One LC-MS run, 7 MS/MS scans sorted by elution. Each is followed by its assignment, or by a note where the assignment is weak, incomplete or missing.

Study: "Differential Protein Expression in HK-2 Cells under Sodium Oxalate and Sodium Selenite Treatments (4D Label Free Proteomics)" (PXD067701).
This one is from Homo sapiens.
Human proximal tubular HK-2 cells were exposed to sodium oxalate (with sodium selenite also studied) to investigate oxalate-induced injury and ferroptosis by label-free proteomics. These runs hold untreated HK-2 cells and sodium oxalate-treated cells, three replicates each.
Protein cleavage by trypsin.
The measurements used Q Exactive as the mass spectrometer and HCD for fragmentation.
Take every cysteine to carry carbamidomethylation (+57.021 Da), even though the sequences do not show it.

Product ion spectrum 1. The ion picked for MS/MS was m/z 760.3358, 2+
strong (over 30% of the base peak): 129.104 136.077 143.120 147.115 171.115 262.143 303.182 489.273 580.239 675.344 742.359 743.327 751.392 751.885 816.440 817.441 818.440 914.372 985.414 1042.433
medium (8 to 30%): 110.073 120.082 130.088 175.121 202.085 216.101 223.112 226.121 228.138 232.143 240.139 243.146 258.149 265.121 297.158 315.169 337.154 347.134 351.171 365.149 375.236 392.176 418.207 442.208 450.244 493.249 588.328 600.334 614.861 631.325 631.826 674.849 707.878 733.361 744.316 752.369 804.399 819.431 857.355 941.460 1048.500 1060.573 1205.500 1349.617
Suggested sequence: IGGSYGAGNYGMCGR (99%)
Taxon: Homo sapiens
Peaks accounted for: [(136.08, "Y immonium"), (143.12, "a2"), (171.12, "b2"), (175.12, "y1"), (202.09, "int(GGS)"), (228.14, "b3"), (232.14, "y2"), (297.16, "b4-H2O"), (315.17, "b4"), (365.15, "int(GGSY)"), (392.18, "y3"), (580.24, "y5"), (857.36, "y7"), (914.37, "y8"), (985.41, "y9"), (1042.43, "y10"), (1205.50, "y11")]

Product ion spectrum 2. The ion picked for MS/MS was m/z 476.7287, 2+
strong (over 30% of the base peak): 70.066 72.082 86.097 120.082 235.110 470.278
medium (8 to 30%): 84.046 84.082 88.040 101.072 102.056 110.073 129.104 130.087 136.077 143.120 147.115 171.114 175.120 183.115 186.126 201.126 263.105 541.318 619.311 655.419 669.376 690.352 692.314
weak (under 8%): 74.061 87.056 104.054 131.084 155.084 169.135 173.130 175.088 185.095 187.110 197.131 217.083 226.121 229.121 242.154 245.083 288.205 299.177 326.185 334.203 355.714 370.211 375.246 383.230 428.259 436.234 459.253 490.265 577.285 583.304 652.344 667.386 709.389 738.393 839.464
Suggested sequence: DFAEDSLR (75%)
Peaks accounted for: [(84.05, "E-H2O immonium"), (86.10, "L/I immonium"), (88.04, "a1"), (102.06, "E immonium"), (120.08, "F immonium"), (175.12, "y1"), (235.11, "a2"), (263.11, "b2"), (288.21, "y2"), (490.27, "y4"), (619.31, "y5"), (690.35, "y6")]

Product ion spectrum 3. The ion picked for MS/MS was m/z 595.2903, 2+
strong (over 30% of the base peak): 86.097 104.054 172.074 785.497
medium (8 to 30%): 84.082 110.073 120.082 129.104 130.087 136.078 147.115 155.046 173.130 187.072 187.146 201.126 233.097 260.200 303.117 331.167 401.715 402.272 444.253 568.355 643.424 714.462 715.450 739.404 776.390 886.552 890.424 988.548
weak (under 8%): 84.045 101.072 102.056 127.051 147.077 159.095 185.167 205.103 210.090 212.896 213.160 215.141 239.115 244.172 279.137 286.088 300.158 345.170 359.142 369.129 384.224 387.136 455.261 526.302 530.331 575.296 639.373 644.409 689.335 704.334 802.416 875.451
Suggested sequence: DALWEMPAEK (99%)
Taxon: Homo sapiens
Peaks accounted for: [(84.05, "E-H2O immonium"), (84.08, "K-NH3 immonium"), (86.10, "L/I immonium"), (102.06, "E immonium"), (104.05, "M immonium"), (129.10, "y1-H2O"), (130.09, "y1-NH3"), (147.12, "y1"), (159.10, "W immonium"), (187.07, "b2"), (279.14, "y5-H2O(2+)"), (300.16, "b3"), (444.25, "y4"), (575.30, "y5"), (704.33, "y6"), (890.42, "y7")]

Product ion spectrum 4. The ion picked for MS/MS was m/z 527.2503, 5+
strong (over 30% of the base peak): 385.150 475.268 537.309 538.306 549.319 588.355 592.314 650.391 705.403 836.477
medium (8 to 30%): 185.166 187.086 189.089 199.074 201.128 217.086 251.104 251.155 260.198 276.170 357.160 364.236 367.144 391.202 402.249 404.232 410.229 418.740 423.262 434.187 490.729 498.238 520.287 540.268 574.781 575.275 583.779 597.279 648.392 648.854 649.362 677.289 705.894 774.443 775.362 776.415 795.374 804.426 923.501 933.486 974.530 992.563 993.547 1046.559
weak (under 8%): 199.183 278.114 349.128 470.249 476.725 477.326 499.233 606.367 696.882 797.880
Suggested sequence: GIHFCHDLVSLCNFHN[Deamidated]YDNLR (75%); or GIHFCHDLVSLCN[Deamidated]FHNYDNLR (5%)
Localization is not certain.
Peaks accounted for, taking the likeliest candidate: [(402.25, "y3"), (434.19, "b7(2+)"), (490.73, "b8(2+)"), (540.27, "b9(2+)"), (574.78, "b10-H2O(2+)"), (583.78, "b10(2+)"), (597.28, "y9(2+)"), (677.29, "y10(2+)"), (795.37, "y6")]

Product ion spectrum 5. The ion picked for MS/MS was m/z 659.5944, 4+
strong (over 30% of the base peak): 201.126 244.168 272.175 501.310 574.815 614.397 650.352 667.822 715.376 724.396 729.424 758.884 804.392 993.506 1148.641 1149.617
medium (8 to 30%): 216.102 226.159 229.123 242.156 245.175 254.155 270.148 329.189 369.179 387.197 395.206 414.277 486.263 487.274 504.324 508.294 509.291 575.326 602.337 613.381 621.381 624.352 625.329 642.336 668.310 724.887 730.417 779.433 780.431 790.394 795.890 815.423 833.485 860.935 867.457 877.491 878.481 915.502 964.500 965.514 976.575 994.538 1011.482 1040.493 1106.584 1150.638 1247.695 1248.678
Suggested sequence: LSGHLLSASDDHTICLWDISAVPK (99%)
Taxon: Homo sapiens
Peaks accounted for: [(201.13, "b2"), (226.16, "y2-H2O"), (242.16, "y5-H2O(2+)"), (244.17, "y2"), (395.21, "b4"), (414.28, "y4"), (501.31, "y5"), (508.29, "b5"), (614.40, "y6"), (621.38, "b6"), (667.82, "b13(2+)"), (715.38, "b14-H2O(2+)"), (729.42, "y7"), (804.39, "b15(2+)"), (860.94, "b16(2+)"), (915.50, "y8"), (1011.48, "b18(2+)")]

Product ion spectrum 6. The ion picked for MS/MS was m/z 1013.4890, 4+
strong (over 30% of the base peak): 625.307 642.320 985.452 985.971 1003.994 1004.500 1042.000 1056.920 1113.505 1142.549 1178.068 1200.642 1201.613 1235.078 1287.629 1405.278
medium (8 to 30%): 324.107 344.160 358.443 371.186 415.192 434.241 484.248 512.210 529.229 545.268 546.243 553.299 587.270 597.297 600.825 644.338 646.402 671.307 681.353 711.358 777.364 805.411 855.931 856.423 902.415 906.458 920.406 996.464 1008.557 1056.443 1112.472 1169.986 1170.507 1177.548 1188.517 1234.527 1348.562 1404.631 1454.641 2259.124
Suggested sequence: GSQAANIYCINFNQDASLICVSSDHGTVHIFAAEDPK via the M+1 peak (80%)
Peaks accounted for: [(344.16, "b4"), (415.19, "b5"), (512.21, "b6-NH3"), (529.23, "b6"), (625.31, "b7-NH3"), (642.32, "b7"), (711.36, "y13(2+)"), (777.36, "y7"), (985.45, "y18(2+)"), (1042.00, "y19(2+)"), (1177.55, "y22(2+)"), (1235.08, "y23(2+)")]

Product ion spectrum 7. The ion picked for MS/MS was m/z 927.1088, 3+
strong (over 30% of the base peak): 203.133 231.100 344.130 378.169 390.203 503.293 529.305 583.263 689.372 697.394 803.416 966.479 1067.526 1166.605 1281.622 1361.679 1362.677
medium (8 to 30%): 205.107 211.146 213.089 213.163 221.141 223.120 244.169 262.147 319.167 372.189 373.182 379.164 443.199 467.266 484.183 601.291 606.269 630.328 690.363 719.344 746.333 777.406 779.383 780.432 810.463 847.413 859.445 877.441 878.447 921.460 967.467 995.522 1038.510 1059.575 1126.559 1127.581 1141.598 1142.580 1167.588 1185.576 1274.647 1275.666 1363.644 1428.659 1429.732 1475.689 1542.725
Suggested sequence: SAPDMVYLGAMTNFDVTYNWIQDK (90%)
Taxon: Homo sapiens
Peaks accounted for: [(262.15, "y2"), (344.13, "int(PDM)"), (372.19, "y3-H2O"), (373.18, "y3-NH3"), (379.16, "int(TYN)"), (390.20, "y3"), (443.20, "int(PDMV)"), (484.18, "b5-H2O"), (503.29, "y4"), (583.26, "b6-H2O"), (606.27, "int(PDMVY)"), (689.37, "y5"), (746.33, "b7-H2O"), (803.42, "y6"), (966.48, "y7"), (1067.53, "y8"), (1166.61, "y9"), (1281.62, "y10"), (1542.73, "y12")]